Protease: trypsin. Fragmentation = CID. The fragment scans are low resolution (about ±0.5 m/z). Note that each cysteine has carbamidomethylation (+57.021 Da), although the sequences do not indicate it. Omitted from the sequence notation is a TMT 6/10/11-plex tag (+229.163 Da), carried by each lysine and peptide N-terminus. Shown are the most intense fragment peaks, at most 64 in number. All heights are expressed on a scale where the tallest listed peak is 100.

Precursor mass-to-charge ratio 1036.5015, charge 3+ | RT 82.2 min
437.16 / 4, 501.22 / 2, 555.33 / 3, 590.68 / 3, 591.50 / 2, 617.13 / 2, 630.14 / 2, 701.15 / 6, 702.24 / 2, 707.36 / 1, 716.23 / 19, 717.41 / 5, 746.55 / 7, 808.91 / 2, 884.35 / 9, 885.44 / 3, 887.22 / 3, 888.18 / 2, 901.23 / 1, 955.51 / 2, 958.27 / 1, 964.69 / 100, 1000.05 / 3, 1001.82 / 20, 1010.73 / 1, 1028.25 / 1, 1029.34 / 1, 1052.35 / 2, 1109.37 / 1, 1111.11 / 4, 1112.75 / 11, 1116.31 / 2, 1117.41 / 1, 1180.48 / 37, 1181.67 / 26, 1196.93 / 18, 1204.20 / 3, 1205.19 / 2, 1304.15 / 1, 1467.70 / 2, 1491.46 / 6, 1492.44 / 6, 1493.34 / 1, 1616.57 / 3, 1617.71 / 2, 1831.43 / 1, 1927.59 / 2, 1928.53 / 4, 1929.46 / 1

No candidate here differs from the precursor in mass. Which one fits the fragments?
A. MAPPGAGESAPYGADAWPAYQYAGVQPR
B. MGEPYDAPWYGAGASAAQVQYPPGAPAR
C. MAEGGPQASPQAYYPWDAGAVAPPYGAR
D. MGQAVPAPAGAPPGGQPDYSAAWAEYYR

Final answer: D, MGQAVPAPAGAPPGGQPDYSAAWAEYYR.

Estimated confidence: secure, 99%
What each peak is: 555.33 is b10^2+, 590.68 is b11^2+, 617.13 is b4, 630.14 is y4, 701.15 is y5, 702.24 is y5 isotope, 716.23 is b5, 717.41 is b5 isotope, 884.35 is b7, 885.44 is b7 isotope, 887.22 is y6, 888.18 is y6 isotope, 955.51 is y17-H2O^2+, 958.27 is y7, 964.69 is y17^2+, 1000.05 is y18^2+, 1029.34 is y8, 1052.35 is b9, 1111.11 is b22^2+, 1112.75 is y21^2+, 1116.31 is y9, 1117.41 is y9 isotope, 1180.48 is b11, 1181.67 is b11 isotope, 1196.93 is y23^2+, 1204.20 is b23^2+, 1491.46 is y12, 1492.44 is y12 isotope, 1616.57 is b16, 1617.71 is b16 isotope